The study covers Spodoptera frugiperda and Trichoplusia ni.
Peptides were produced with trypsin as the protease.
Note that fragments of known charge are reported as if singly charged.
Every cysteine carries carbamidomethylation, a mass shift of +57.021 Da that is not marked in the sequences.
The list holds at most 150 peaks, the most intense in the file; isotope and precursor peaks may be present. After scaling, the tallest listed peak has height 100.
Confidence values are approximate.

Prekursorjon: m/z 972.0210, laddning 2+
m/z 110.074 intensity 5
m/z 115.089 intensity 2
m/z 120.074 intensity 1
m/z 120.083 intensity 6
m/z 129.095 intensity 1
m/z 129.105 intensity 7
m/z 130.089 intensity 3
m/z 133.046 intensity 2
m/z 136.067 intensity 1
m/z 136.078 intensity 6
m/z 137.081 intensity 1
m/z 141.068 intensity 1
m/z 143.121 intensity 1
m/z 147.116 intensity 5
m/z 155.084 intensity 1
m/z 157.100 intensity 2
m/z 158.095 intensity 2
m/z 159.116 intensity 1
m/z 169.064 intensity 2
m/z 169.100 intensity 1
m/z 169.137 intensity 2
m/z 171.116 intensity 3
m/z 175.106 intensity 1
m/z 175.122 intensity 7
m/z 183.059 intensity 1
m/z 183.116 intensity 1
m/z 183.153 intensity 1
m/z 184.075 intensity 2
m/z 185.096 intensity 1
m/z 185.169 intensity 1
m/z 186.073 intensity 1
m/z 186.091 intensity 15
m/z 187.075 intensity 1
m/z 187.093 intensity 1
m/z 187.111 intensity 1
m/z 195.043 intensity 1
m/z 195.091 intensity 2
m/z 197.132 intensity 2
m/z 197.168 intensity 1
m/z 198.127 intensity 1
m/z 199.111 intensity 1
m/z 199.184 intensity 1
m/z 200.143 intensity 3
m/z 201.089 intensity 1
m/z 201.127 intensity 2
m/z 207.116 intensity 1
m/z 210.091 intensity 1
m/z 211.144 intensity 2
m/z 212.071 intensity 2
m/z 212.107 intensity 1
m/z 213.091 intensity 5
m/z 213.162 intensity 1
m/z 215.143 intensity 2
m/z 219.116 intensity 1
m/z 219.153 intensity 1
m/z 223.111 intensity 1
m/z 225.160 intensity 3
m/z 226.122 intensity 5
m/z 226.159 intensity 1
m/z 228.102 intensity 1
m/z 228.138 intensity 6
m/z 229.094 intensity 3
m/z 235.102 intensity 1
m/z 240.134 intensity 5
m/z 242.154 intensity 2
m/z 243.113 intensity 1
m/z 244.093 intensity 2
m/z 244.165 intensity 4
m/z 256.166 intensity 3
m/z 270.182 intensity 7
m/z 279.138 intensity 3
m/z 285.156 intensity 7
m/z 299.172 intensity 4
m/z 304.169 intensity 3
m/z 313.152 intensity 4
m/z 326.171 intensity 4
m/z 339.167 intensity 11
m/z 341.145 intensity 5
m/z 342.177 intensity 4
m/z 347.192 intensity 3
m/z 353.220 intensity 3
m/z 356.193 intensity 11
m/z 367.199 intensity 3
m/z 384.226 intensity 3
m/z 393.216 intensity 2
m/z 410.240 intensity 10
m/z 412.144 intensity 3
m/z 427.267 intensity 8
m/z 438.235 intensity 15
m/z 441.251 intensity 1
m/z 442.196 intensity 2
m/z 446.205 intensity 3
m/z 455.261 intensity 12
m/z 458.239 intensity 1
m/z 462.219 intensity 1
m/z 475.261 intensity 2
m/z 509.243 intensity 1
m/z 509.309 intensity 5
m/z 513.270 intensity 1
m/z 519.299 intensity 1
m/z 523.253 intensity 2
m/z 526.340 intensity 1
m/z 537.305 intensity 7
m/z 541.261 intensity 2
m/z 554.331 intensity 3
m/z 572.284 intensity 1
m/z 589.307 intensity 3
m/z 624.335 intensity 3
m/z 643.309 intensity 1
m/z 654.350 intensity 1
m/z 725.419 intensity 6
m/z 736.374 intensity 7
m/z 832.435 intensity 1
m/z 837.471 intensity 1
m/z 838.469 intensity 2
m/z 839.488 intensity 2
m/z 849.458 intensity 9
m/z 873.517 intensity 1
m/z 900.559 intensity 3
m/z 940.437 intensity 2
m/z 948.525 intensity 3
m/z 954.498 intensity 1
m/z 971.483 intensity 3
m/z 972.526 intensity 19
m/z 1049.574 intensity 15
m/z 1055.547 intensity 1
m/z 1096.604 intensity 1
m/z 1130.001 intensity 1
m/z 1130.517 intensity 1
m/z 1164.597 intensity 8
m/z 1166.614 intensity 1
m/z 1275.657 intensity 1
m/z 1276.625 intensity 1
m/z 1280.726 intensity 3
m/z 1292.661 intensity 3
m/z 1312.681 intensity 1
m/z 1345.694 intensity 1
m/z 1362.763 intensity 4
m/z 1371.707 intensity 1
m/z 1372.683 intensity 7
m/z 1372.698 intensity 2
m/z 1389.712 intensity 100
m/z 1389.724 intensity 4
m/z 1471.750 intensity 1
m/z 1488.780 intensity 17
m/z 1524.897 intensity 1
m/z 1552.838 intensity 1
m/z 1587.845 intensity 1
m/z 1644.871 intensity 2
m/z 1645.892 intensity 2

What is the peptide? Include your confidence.
ANIGVVPQDTVLFNNSVR (99%)

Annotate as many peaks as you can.
ion	m/z
Imm-F	120.083
internal VL	213.162
internal NN	229.094
internal QD	244.093
internal GVV	256.166
internal IGV	270.182
internal NIG	285.156
b3	299.172
b4-NH3	339.167
internal PQD	341.145
internal GVVP	353.220
b4	356.193
internal NIGV	384.226
a5	427.267
b5-NH3	438.235
internal PQDT	442.196
b5	455.261
y4-NH3	458.239
y4	475.261
b6-NH3	537.305
internal PQDTV	541.261
b6	554.331
y5-NH3	572.284
y5	589.307
internal PQDTVL	654.350
y6	736.374
y7-NH3	832.435
y7	849.458
y8	948.525
y9	1049.574
y10	1164.597
y11	1292.661
y12-H2O	1371.707
y12-NH3	1372.683
y12	1389.712
y13-NH3	1471.750
y13	1488.780
y14	1587.845
y15	1644.871

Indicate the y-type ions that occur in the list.
y4, y5, y6, y7, y8, y9, y10, y11, y12, y13, y14 and y15.

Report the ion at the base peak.
The peak at m/z 1389.712 comes from y12, that is, the last 12 residues (PQDTVLFNNSVR), charge 1+.

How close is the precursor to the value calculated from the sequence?
Since the calculated m/z is 972.0209, the error works out to +0.1 ppm.